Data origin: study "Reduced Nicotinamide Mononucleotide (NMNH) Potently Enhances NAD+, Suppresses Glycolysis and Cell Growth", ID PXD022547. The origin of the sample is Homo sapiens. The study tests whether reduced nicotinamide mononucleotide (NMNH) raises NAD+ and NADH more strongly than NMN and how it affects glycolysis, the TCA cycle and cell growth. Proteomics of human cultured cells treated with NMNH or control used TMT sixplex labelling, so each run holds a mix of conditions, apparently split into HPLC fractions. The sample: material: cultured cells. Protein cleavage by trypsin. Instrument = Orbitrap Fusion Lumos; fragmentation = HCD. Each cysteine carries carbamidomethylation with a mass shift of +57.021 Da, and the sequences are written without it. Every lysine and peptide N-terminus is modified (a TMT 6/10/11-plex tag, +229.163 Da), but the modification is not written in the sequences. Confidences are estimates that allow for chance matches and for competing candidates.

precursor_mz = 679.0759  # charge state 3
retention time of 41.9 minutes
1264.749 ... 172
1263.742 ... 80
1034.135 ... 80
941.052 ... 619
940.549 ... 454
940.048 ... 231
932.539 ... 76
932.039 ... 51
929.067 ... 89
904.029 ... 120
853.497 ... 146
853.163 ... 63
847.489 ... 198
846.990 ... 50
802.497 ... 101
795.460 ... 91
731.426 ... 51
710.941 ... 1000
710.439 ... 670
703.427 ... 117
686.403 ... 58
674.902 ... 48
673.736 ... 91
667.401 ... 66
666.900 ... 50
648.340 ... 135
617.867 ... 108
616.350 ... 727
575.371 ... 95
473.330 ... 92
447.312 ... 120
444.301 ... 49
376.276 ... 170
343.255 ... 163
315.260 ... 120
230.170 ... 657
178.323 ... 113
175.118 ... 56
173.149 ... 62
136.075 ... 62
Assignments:
- 376.276: y1+ +K
- 447.312: y2+ +A
- 575.371: y3+ +Q
- 703.427: y4+ +Q
- 802.497: y5+ +V
- 710.439: y8++ +PYK
- 846.990: y11++ +TGD
- 343.255: b1+ +I
- 444.301: b2+ +T
- 616.350: b4+ +GD
- 666.900: b8++
- 686.403: y4-NH3+
- 315.260: a1+
- 473.330: a3+
- 136.075: Y immonium
- 230.170: whole tag
- 667.401: b8++ M+1
- 710.941: y8++ M+1
Candidate: ITGDPYKVQQAK, 0.99
PTMs: only the fixed ones; Monoisotopic mass: 2034.2082 Da; Cleavages seen: 8 of 11; Order taken from the database: G3-D4, P5-K7